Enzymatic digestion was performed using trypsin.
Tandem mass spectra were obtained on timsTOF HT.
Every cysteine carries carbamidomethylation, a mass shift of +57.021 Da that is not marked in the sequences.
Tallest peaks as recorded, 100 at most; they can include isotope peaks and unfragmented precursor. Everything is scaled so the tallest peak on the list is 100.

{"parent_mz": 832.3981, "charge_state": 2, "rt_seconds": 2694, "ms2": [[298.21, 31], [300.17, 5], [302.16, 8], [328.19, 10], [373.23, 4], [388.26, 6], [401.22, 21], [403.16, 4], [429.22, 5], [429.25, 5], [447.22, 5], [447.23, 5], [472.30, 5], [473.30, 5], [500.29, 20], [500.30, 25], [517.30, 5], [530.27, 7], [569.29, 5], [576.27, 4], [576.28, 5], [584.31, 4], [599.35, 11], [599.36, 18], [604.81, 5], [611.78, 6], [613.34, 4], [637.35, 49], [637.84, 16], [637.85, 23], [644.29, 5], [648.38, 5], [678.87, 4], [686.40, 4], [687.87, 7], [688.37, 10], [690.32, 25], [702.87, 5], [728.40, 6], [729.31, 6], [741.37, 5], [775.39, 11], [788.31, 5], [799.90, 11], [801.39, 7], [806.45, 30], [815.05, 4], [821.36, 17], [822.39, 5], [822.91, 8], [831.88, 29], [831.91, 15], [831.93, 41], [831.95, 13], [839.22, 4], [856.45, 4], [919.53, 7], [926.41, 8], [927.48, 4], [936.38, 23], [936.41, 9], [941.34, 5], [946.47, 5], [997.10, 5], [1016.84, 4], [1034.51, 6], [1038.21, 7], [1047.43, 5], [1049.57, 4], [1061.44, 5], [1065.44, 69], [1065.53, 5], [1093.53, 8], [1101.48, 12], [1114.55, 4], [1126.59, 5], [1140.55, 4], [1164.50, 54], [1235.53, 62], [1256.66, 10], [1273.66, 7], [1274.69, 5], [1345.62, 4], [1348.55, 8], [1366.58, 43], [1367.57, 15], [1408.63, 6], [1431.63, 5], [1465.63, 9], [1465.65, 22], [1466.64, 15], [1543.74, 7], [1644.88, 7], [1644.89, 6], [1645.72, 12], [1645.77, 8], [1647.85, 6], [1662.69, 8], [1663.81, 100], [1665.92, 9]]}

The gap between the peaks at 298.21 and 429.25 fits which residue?
A difference of 131.04 is observed; it matches methionine (M), residue mass 131.04.

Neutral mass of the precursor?
1662.782 Da, from (m/z − 1.00728) × 2.

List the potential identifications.
VVVMAVEDMNEWNK, confident

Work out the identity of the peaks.
298.21,b3
401.22,int VVMA
429.25,b4
447.23,y3
500.29,b5
576.28,y4
599.36,b6
690.32,y5
728.40,b7
821.36,y6
936.38,y7
1047.43,y8-H2O
1065.44,y8
1164.50,y9
1235.53,y10
1348.55,y11-H2O
1366.58,y11
1465.65,y12
1466.64,y12 isotope

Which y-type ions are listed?
y3, y4, y5, y6, y7, y8, y9, y10, y11 and y12.

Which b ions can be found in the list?
b3, b4, b5, b6 and b7.

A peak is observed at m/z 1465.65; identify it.
At m/z 1465.65: y12, corresponding to the last 12 residues (VMAVEDMNEWNK), charge 1+.

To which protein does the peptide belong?
OmpA family protein (D1632_04170, A0A3M7LHT4), residues 452 to 465.